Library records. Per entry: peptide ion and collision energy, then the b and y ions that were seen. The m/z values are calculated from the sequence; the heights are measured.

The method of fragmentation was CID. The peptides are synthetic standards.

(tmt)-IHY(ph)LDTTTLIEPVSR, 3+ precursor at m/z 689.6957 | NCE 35
240.660 10 b2++
262.151 40 y2+
343.254 50 b1+
350.703 20 y6++
361.219 90 y3+
362.175 60 b3++
407.245 20 y7++
418.717 70 b4++
458.272 609 y4+
476.231 290 b5++
480.313 70 b2+
508.293 20 y9++
526.754 160 b6++
558.817 400 y10++
577.278 230 b7++
587.315 859 y5+
616.330 110 y11++
627.802 260 b8++
700.399 999 y6+
723.343 70 b3+
740.886 490 b10++
794.387 20 y13++
805.407 569 b11++
813.483 340 y7+
836.427 50 b4+
862.916 30 y14++
903.468 120 b13++
914.531 280 y8+
946.984 140 b14++
951.454 70 b5+
1015.578 110 y9+
1052.502 30 b6+
1116.626 50 y10+
1153.549 20 b7+
1231.653 20 y11+
1254.597 10 b8+

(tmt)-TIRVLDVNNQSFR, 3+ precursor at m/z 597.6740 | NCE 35
175.119 20 y1+
300.705 70 b3++
322.187 20 y2+
331.218 20 b1+
350.239 20 b4++
406.781 40 b5++
409.219 30 y3+
444.302 40 b2+
464.295 999 b6++
513.829 30 b7++
537.278 30 y4+
570.851 50 b8++
627.872 50 b9++
651.321 50 y5+
674.360 10 y11++
691.901 130 b10++
730.902 30 y12++
735.417 160 b11++
765.364 100 y6+
808.952 60 b12++
812.556 10 b5+
864.432 380 y7+
927.582 20 b6+
979.459 50 y8+
1092.543 20 y9+
1191.612 20 y10+

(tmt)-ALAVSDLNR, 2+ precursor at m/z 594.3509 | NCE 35
175.119 40 y1+
301.207 170 b1+
302.656 20 y5++
402.246 859 y3+
414.291 160 b2+
485.328 280 b3+
517.273 40 y4+
584.397 200 b4+
604.305 80 y5+
671.429 80 b5+
703.373 110 y6+
774.410 190 y7+
786.456 999 b6+
887.495 190 y8+
899.540 100 b7+
1013.583 110 b8+

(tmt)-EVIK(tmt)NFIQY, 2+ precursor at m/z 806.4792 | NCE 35
310.140 10 y2+
359.213 80 b1+
458.281 70 b2+
464.815 60 b4++
521.837 150 b5++
571.365 50 b3+
595.371 380 b6++
651.913 430 b7++
715.942 999 b8++
928.623 40 b4+
1041.593 80 y6+
1042.666 60 b5+
1154.677 60 y7+
1189.734 40 b6+
1253.745 50 y8+
1302.819 70 b7+

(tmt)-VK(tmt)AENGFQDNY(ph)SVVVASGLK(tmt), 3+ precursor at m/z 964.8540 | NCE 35
317.210 20 y4++
329.239 40 b1+
343.752 50 b2++
376.276 350 y1+
379.270 20 b3++
402.263 40 y6++
443.792 30 b4++
489.360 130 y2+
500.813 30 b5++
501.331 60 y8++
529.324 130 b6++
546.381 210 y3+
602.858 130 b7++
633.413 370 y4+
666.362 30 y10++
666.887 130 b8++
686.497 160 b2+
704.450 599 y5+
723.384 90 y11++
724.401 539 b9++
757.534 80 b3+
780.897 120 y12++
781.422 190 b10++
803.519 549 y6+
844.927 100 y13++
886.576 330 b4+
902.587 969 y7+
918.461 190 y14++
946.971 999 y15++
995.987 549 b13++
1000.619 90 b5+
1001.656 170 y8+
1003.993 60 y16++
1045.522 899 b14++
1057.641 50 b6+
1068.514 50 y17++
1088.688 210 y9+
1095.056 330 b15++
1104.033 70 y18++
1130.574 380 b16++
1174.090 50 b17++
1202.601 120 b18++
1204.709 100 b7+
1259.143 80 b19++
1282.662 20 y19++
1331.717 90 y10+
1332.768 130 b8+
1445.760 120 y11+
1447.795 50 b9+
1560.787 30 y12+
1561.838 20 b10+
1804.867 10 b11+

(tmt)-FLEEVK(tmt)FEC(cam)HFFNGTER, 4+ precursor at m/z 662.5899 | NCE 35
377.239 40 b1+
435.709 10 y7++
462.231 90 y4+
490.323 50 b2+
504.238 100 y8++
576.274 340 y5+
584.254 769 y9++
593.316 619 b10+++
602.871 240 b6++
619.365 70 b3+
633.984 160 y13+++
642.339 180 b11+++
648.775 60 y10++
676.405 100 b7++
676.998 180 y14+++
691.362 100 b12+++
720.012 50 y15+++
722.309 30 y11++
723.342 679 y6+
729.376 50 b13+++
740.926 999 b8++
748.408 150 b4+
757.707 20 y16+++
782.066 20 b15+++
820.942 889 b9++
825.080 190 b16+++
847.476 30 b5+
870.410 430 y7+
889.471 270 b10++
900.938 20 y12++
950.472 10 y13++
963.005 10 b11++
1007.469 50 y8+
1167.500 40 y9+

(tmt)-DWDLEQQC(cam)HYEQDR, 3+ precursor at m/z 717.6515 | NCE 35
290.146 54 y2+
345.197 243 b1+
418.204 189 y3+
424.188 108 y6++
504.204 216 y7++
531.276 81 b2+
547.247 297 y4+
632.262 243 y9++
646.303 864 b3+
696.784 999 y10++
710.310 621 y5+
721.322 81 b9++
753.326 486 y11++
759.387 432 b4+
802.854 297 b10++
810.839 54 y12++
847.369 486 y6+
867.375 324 b11++
888.430 945 b5+
903.879 297 y13++
931.404 189 b12++
988.918 702 b13++
1007.400 351 y7+
1016.489 297 b6+
1135.458 216 y8+
1144.547 216 b7+
1263.517 54 y9+
1304.578 108 b8+

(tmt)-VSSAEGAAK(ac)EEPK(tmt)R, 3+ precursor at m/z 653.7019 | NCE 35
315.218 140 y3++
329.239 90 b1+
379.740 170 y4++
416.271 40 b2+
444.261 20 y5++
503.303 30 b3+
529.314 40 y6++
536.795 10 b9++
564.832 50 y7++
574.340 40 b4+
600.351 20 y8++
601.317 20 b10++
628.862 140 y9++
629.430 300 y3+
693.383 40 y10++
703.382 110 b5+
728.901 60 y11++
758.472 30 y4+
760.404 50 b6+
772.418 110 y12++
815.934 579 y13++
831.441 70 b7+
887.515 40 y5+
892.993 110 b13++
902.478 999 b8+
1057.620 20 y6+
1072.584 20 b9+
1128.657 20 y7+
1201.626 50 b10+
1256.716 10 y9+
1330.669 40 b11+

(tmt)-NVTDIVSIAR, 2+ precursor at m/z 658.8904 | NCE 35
246.156 48 y2+
273.174 71 y5++
329.716 190 y6++
344.213 809 b1+
359.240 119 y3+
387.229 71 y7++
437.753 48 y8++
443.282 571 b2+
446.272 214 y4+
487.287 71 y9++
544.329 785 b3+
545.341 999 y5+
772.440 619 b5+
773.452 333 y7+
871.509 500 b6+
874.499 761 y8+
958.541 380 b7+
973.568 547 y9+
1071.625 119 b8+
1142.662 309 b9+

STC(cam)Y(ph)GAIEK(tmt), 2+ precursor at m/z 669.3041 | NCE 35
345.223 30 y4++
349.118 20 b3+
373.734 10 y5++
376.276 519 y1+
495.249 20 y6++
505.318 999 y2+
575.264 390 y7++
592.147 120 b4+
618.402 569 y3+
625.788 100 y8++
649.169 80 b5+
689.440 90 y4+
720.206 120 b6+
746.461 320 y5+
833.290 300 b7+
962.333 160 b8+
989.491 110 y6+

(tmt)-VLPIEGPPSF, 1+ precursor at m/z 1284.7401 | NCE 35
442.323 340 b2+
447.224 190 y4+
504.245 60 y5+
539.375 70 b3+
633.288 30 y6+
652.460 300 b4+
781.502 999 b5+
838.524 749 b6+
843.425 629 y8+
935.576 230 b7+
956.509 360 y9+
1032.629 20 b8+
1119.661 230 b9+

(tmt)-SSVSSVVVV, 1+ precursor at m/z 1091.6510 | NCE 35
404.234 30 b2+
503.303 70 b3+
590.335 70 b4+
677.367 210 b5+
775.456 10 y8+
776.435 549 b6+
875.504 999 b7+
974.572 979 b8+